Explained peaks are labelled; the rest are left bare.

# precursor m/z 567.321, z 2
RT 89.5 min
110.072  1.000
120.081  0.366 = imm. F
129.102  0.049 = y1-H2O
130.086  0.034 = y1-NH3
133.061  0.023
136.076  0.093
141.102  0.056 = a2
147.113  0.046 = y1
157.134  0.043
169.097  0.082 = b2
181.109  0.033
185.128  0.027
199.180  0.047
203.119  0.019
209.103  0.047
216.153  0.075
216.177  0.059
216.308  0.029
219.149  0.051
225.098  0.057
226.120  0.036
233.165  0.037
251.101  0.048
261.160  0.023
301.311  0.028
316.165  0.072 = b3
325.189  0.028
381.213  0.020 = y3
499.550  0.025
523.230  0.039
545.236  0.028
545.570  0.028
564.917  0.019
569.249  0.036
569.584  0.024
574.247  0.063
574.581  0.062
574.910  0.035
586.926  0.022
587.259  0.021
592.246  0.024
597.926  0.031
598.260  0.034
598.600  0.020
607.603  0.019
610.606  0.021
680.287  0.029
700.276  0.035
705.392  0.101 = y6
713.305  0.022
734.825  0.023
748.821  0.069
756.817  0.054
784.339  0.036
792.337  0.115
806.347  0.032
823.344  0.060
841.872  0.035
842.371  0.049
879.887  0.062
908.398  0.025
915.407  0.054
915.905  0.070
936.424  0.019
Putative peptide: PAFLPQVFSK, probability 0.40
Neutral mass: 1132.627 Da

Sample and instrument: The sample comes from Mus musculus. Brain regions lysed in SDS; MED FASP digestion with LysC then trypsin without cysteine alkylation; LC-MS/MS on Q Exactive HF; MaxQuant analysis with total protein approach quantification. Sample details: strain: C57BL/10J; extract: SDS lysate, MED FASP LysC and trypsin digest. The digestion used trypsin. For these measurements the instrument was Q Exactive HF and fragmentation was done by HCD.